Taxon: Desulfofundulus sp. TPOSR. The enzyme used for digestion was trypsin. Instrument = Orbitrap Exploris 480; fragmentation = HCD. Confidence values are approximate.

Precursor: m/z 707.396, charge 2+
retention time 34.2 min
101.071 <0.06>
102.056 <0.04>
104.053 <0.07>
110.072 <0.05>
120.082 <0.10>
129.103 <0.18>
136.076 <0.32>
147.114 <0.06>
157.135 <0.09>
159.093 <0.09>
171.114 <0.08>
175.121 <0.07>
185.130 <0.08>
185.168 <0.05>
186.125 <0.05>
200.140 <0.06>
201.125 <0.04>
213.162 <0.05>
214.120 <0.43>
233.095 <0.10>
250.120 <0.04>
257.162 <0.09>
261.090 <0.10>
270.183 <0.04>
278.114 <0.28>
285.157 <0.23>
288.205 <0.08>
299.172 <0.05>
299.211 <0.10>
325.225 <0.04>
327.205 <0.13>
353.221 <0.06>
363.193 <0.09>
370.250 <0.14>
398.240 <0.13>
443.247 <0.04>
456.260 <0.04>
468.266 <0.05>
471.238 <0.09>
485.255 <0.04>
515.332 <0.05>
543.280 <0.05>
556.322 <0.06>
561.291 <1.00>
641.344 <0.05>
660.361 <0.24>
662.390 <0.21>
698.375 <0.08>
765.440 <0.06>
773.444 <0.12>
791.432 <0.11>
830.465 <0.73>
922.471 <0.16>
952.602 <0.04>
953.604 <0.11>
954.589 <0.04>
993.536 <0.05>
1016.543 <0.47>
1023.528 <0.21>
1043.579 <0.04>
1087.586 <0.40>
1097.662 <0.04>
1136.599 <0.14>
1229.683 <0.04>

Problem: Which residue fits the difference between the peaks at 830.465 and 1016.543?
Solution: The gap equals 186.078 and corresponds to tryptophan (W), which has a residue mass of 186.079.

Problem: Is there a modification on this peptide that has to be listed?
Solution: Negative.

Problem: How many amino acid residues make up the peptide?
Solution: 14 amino acid residues.

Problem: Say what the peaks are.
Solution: 102.056 -> immonium E; 129.103 -> y1-18; 147.114 -> y1; 157.135 -> int. IA-28; 159.093 -> immonium W; 171.114 -> int. GI; 185.130 -> int. IA; 185.168 -> int. VI-28; 186.125 -> a3; 213.162 -> int. VI; 214.120 -> b3; 270.183 -> int. GVI; 299.211 -> a4; 327.205 -> b4; 363.193 -> y3; 370.250 -> a5; 398.240 -> b5; 456.260 -> int. WGIV; 543.280 -> y5-18; 561.291 -> y5; 641.344 -> b7; 660.361 -> y6; 773.444 -> y7; 830.465 -> y8; 1016.543 -> y9; 1087.586 -> y10

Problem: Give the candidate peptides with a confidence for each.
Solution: GGVIAWGIVPTSEK
Assignment confidence: 99%